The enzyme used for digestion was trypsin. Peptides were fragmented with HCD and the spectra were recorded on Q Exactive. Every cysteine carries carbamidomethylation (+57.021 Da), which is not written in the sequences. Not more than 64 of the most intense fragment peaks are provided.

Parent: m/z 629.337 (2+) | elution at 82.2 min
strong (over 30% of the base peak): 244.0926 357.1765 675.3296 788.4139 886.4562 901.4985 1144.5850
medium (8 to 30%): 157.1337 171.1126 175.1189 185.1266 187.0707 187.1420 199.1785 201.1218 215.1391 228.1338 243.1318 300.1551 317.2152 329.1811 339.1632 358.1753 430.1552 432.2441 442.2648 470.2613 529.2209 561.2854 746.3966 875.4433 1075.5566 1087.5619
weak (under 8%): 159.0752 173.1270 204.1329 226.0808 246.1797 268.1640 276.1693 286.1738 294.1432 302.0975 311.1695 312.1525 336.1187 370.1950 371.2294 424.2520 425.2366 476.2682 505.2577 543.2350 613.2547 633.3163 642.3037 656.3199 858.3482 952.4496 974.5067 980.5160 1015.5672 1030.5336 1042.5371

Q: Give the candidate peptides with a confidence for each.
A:
- LGGEIINEDAVK, very high

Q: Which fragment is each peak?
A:
mz,ion
788.4139,y7
675.3296,y6
357.1765,b4
1144.5850,y11
901.4985,y8
244.0926,internal NE
228.1338,b3
329.1811,a4
171.1126,b2
187.0707,internal GE
1087.5619,y10
432.2441,y4
442.2648,a5
470.2613,b5
300.1551,internal GEI
215.1391,internal EI-CO
243.1318,internal EI
561.2854,y5
430.1552,internal NEDA
339.1632,b4-H2O
317.2152,y3
246.1797,y2
1030.5336,y9
159.0752,internal GE-CO
226.0808,internal NE-H2O

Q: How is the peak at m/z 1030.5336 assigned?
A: m/z 1030.5336 is labelled y9, which refers to the last 9 residues (EIINEDAVK), charge 1+.

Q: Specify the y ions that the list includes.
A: y2, y3, y4, y5, y6, y7, y8, y9, y10 and y11.

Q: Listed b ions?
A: b2, b3, b4 and b5.

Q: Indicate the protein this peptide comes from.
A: FAD dependent oxidoreductase domain-containing protein (aq_707, O66924), residues 163 to 174.